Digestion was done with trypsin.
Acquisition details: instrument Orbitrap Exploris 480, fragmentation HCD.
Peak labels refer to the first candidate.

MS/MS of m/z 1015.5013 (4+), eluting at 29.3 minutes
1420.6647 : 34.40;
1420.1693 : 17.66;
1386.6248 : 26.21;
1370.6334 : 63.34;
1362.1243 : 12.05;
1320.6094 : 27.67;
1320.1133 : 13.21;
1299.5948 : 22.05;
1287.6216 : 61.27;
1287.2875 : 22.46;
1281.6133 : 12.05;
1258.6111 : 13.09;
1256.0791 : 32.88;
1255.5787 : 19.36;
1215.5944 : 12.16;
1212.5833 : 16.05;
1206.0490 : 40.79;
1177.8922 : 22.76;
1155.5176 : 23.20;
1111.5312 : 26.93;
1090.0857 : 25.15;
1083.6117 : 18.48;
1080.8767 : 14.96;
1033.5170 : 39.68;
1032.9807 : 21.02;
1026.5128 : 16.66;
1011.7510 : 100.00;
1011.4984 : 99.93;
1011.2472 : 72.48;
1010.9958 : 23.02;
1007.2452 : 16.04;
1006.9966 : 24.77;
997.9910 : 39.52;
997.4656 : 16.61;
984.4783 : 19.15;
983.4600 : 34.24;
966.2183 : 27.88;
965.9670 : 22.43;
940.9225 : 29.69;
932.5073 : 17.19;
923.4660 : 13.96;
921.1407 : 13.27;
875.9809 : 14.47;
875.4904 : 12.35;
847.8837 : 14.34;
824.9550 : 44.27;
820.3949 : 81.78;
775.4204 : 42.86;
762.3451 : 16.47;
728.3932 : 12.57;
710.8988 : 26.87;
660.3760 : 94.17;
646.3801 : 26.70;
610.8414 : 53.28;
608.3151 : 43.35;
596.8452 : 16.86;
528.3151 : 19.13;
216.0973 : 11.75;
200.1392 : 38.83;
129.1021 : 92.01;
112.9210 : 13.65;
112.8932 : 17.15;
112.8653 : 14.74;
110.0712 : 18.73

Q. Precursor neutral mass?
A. By the relation M = (m/z − 1.00728) × 4, M is 4057.976 Da.

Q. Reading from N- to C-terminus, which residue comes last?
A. Arginine, i.e. R.

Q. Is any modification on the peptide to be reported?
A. Modifications to report: none.

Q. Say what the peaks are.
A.
m/z 110.0712: imm H
m/z 200.1392: b2
m/z 216.0973: internal SQ
m/z 528.3151: b5
m/z 608.3151: y5
m/z 610.8414: b12++
m/z 660.3760: b13++
m/z 710.8988: b14++
m/z 728.3932: b7
m/z 762.3451: y13++
m/z 775.4204: b15++
m/z 820.3949: y7
m/z 824.9550: b16++
m/z 847.8837: y15++
m/z 875.4904: b17++
m/z 932.5073: b18++
m/z 940.9225: y16++
m/z 983.4600: y8
m/z 997.4656: y17++
m/z 1010.9958: p-H2O++++
m/z 1011.2472: p-NH3++++
m/z 1011.4984: p-NH3++++ iso1
m/z 1011.7510: p-NH3++++ iso2
m/z 1032.9807: y18++
m/z 1083.6117: b11
m/z 1090.0857: b21++
m/z 1111.5312: y9
m/z 1155.5176: y20++
m/z 1177.8922: y32+++
m/z 1206.0490: y21++
m/z 1212.5833: y10
m/z 1215.5944: y33+++
m/z 1255.5787: y22++
m/z 1256.0791: y22++ iso1
m/z 1287.2875: y35+++
m/z 1287.6216: y35+++ iso1
m/z 1299.5948: y11
m/z 1320.1133: y23++
m/z 1320.6094: y23++ iso1
m/z 1362.1243: y24-NH3++
m/z 1370.6334: y24++
m/z 1386.6248: y12
m/z 1420.1693: y25++
m/z 1420.6647: y25++ iso1

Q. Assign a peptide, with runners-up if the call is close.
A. AKSQLAEKAGVHVTEVTNMAIWGNHSSTQYPDFTNAR
Match probability: 99%

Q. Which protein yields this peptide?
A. Malate dehydrogenase (mdh, B2UKY5), residues 163 to 199.

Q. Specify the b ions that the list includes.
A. b2, b5, b7, b11, b12, b13, b14, b15, b16, b17, b18 and b21.

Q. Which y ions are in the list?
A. y5, y7, y8, y9, y10, y11, y12, y13, y15, y16, y17, y18, y20, y21, y22, y23, y24, y25, y32, y33 and y35.